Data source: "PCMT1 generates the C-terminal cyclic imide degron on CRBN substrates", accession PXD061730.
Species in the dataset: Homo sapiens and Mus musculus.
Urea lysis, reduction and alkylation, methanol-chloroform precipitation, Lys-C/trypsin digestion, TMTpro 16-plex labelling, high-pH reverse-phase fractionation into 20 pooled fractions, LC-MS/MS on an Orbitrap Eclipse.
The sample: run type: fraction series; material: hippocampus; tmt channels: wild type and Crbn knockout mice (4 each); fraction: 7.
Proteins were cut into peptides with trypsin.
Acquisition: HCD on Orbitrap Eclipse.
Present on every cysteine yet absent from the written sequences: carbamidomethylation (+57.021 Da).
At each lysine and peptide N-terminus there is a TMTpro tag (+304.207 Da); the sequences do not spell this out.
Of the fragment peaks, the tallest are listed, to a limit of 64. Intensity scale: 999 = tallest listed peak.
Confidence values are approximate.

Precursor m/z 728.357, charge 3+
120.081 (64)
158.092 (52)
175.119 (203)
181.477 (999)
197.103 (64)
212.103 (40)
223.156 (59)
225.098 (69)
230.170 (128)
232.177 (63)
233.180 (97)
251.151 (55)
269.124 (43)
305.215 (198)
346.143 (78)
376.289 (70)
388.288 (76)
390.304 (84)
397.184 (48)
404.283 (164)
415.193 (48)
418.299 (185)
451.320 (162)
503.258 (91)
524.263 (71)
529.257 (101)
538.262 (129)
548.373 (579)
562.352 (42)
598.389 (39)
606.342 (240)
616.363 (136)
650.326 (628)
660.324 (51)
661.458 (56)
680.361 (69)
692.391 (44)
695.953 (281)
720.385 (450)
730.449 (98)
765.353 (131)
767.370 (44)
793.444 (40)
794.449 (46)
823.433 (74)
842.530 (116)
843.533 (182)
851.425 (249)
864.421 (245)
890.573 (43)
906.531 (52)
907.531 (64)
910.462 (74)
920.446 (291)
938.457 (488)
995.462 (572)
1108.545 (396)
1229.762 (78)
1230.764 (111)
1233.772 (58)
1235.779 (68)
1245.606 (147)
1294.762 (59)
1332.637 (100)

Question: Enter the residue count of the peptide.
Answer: Residues: 16.

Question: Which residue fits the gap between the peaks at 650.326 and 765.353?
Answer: For a gap of 115.027, the match is aspartate (D), with residue mass 115.027.

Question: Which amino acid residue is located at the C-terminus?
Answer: Arginine [R].

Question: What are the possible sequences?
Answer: VSDNMSHLMVDFAQER, near certain

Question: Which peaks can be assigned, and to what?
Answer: 120.081 is Imm-F; 158.092 is y1-NH3; 175.119 is y1; 197.103 is int(SH-CO); 223.156 is int(HL-CO); 225.098 is int(SH); 251.151 is int(HL); 305.215 is intact tag; 346.143 is int(MVD); 376.289 is a1; 404.283 is b1; 415.193 is y3-NH3; 503.258 is y4; 529.257 is b7-H2O^2+; 538.262 is b7^2+; 606.342 is b3; 650.326 is y5; 660.324 is b9^2+; 692.391 is a4; 720.385 is b4; 765.353 is y6; 767.370 is b11^2+; 823.433 is a5; 851.425 is b5; 864.421 is y7; 910.462 is a6; 920.446 is b6-H2O; 938.457 is b6; 995.462 is y8; 1108.545 is y9; 1245.606 is y10; 1332.637 is y11
Probably co-isolated: LM(ox)DLLPK (2+), giving 451.320 is y1; 548.373 is y2; 661.458 is y3; 680.361 is b3; 793.444 is b4; 906.531 is b5